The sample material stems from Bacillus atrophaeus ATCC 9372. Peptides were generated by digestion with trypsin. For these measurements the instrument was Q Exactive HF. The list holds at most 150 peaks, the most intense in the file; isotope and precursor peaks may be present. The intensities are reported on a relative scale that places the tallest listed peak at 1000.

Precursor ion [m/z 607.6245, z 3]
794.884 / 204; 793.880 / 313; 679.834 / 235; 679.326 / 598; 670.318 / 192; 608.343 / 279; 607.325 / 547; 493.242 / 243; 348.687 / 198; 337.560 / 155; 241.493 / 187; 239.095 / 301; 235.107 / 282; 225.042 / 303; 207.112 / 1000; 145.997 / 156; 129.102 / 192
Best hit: SFTQAQEDGHKVC[Carbamidomethyl]SVK
Match confidence: 0.60
Neutral mass: 1819.852 Da
Peak labels: 207.112 = a2, 679.326 = y12(2+), 793.880 = y14(2+), 235.107 = b2, 493.242 = y4, 670.318 = y12-18(2+), 129.102 = y1-18